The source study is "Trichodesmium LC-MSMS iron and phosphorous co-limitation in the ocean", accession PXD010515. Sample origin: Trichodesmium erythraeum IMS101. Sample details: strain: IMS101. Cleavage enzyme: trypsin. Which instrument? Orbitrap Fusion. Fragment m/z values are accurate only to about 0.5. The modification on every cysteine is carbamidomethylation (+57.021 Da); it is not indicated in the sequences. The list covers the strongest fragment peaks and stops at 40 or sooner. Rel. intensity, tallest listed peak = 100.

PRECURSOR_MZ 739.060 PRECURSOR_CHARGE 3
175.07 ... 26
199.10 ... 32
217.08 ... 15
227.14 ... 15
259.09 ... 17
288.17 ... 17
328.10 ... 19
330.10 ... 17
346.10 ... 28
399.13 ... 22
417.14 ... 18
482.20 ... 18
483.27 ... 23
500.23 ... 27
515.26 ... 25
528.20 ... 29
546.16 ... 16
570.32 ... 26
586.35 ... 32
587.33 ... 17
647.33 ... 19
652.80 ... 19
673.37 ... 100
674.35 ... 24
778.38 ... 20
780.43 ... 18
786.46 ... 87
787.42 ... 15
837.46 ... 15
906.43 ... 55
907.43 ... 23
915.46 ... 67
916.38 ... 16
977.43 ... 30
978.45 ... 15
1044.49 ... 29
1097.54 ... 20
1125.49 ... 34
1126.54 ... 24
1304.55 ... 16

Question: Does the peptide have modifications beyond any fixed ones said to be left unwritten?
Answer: No modifications to list.

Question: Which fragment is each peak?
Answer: 175.07 (y1); 482.20 (y4-H2O); 483.27 (b4); 500.23 (y4); 528.20 (b10^2); 546.16 (y10^2); 570.32 (b5); 647.33 (y5); 780.43 (b7); 837.46 (b8); 906.43 (y8); 907.43 (y8 isotope); 977.43 (y9); 978.45 (y9 isotope); 1125.49 (b11); 1126.54 (b11 isotope)

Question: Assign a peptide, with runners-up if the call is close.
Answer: RVNISPLGCGALAGTTFPIDR (secure, 99%)

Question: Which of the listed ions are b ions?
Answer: b4, b5, b7, b8, b10 and b11.

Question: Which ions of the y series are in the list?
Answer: y1, y4, y5, y8, y9 and y10.

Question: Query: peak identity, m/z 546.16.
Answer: The annotation at m/z 546.16 is y10^2, which stands for the last 10 residues (LAGTTFPIDR), charge 2+.

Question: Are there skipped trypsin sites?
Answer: Cleavage did not occur after R1; the total is 1.